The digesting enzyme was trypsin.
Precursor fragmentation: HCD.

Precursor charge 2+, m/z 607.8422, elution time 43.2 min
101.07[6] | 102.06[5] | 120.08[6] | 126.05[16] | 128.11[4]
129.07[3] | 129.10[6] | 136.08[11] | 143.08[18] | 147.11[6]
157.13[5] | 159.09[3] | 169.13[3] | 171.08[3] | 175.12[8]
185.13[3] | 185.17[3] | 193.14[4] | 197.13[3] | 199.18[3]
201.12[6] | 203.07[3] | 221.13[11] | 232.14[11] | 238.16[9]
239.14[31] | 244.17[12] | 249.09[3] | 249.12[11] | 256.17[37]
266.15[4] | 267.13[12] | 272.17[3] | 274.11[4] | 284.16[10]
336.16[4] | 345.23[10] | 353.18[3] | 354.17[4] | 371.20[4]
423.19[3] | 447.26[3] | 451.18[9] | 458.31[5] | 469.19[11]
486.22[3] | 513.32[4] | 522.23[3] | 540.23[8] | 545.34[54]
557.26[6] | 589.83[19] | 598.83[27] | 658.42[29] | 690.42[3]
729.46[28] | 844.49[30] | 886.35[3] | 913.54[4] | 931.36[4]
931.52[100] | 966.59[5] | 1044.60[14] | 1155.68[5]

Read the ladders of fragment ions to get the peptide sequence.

A neutral mass of 1213.670 Da follows from the precursor at m/z 607.8422 with charge 2+.

y series (read from the C-terminus; start 19.018, water plus a proton):
y1 175.12: +156.10 = R
y2 232.14: +57.02 = G
y3 345.23: +113.09 = L/I
y4 458.31: +113.08 = L/I
y5 545.34: +87.03 = S
y6 658.42: +113.08 = L/I
y7 729.46: +71.04 = A
y8 844.49: +115.03 = D
y9 931.52: +87.03 = S
y10 1044.60: +113.08 = L/I
MH+ - last y ion: 170.08 = Q with the terminal +42.01

The b series goes from the N-terminus, and its starting value is a proton (1.007):
b1 171.08: +170.07 = Q with the terminal +42.01
b2 284.16: +113.08 = L/I
b3 371.20: +87.04 = S
b4 486.22: +115.02 = D
b5 557.26: +71.04 = A

We match the spectrum to (ac)-QLSDAISIIGR, calculated mass 1213.667 Da. Note that the steps do not separate L from I.

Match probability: 99%
Ions assigned: imm Q 101.07, a1 143.08, int. AI-CO 157.13, b1 171.08, y1 175.12, int. AI 185.13, int. LS 201.12, int. SD 203.07, y2 232.14, a2 256.17, b2-H2O 266.15, b2-NH3 267.13, int. SDA 274.11, b2 284.16, y3 345.23, b3-H2O 353.18, b3-NH3 354.17, b3 371.20, y4 458.31, b4-NH3 469.19, b4 486.22, b5-NH3 540.23, y5 545.34, b5 557.26, p-H2O 2+ 598.83, y6 658.42, y7 729.46, y8 844.49, y9 931.52, y10 1044.60